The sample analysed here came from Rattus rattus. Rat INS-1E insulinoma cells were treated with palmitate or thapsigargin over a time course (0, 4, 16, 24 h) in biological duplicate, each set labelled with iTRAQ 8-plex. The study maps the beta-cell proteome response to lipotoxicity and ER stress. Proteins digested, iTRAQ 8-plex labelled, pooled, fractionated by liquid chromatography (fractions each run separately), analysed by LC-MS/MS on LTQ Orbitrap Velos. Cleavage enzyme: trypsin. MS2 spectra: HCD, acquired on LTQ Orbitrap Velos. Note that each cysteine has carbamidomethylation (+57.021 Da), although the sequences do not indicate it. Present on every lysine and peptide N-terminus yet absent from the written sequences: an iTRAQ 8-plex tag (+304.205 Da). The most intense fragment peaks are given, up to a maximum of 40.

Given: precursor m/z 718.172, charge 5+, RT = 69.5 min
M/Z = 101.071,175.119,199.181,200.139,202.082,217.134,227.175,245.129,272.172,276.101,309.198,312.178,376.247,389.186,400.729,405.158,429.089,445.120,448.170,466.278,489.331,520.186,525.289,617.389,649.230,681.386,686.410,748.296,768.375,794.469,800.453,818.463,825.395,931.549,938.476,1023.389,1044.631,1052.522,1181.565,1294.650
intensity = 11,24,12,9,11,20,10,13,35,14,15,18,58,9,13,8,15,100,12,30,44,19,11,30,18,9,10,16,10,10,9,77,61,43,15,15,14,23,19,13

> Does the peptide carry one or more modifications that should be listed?
Yes, the peptide carries oxidation on M14.

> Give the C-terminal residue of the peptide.
It is arginine (R).

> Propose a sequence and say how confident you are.
ALQSNILPFCDEVM(ox)QLLLENLGNENVHR
How sure: 99%

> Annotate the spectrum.
- imm Q, 101.07
- y1, 175.12
- int(IL-CO), 199.18
- int(SN), 202.08
- int(PF-CO), 217.13
- int(IL), 227.18
- int(PF), 245.13
- int(M(ox)Q), 276.10
- y2, 312.18
- b1, 376.25
- int(M(ox)QL), 389.19
- int(PFC), 405.16
- b2, 489.33
- int(PFCD), 520.19
- y4, 525.29
- b3, 617.39
- int(PFCDE), 649.23
- b4-H2O, 686.41
- int(PFCDEV), 748.30
- y6, 768.38
- b5-H2O, 800.45
- b5, 818.46
- y7, 825.40
- b6, 931.55
- y8, 938.48
- b7, 1044.63
- y9, 1052.52
- y10, 1181.57
- y11, 1294.65

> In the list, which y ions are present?
y1, y2, y4, y6, y7, y8, y9, y10 and y11.